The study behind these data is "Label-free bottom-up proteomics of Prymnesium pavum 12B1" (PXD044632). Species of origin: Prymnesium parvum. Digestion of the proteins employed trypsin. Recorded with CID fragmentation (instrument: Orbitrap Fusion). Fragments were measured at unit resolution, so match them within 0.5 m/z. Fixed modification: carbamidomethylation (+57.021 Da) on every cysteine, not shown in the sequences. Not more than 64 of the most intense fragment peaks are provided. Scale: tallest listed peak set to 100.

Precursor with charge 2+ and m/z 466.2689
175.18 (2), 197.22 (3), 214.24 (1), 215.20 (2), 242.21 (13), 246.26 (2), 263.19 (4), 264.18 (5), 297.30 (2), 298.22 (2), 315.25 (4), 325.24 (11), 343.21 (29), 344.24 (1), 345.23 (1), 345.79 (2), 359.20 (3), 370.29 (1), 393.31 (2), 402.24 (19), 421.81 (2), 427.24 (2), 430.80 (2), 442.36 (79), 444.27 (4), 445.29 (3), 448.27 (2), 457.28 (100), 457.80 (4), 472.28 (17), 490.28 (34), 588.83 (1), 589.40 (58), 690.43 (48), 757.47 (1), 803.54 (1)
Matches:
1. AGLTFPVAR (firm)
Mods: none
Theoretical neutral mass: 930.5287 Da
Matched intensity: 89%
Bonds covered: 5 of 8
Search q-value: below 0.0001
Organism: Prymnesium parvum
Measured neutral mass: 930.523 Da
Labelled peaks:
175.18  y1 +R
442.36  y4 +PVA
589.40  y5 +F
690.43  y6 +T
402.24  y7++ +L
242.21  b3 +AGL
343.21  b4 +T
490.28  b5 +F
757.47  b8 +PVA
325.24  b4-H2O
472.28  b5-H2O
315.25  a4
457.28  precursor-H2O++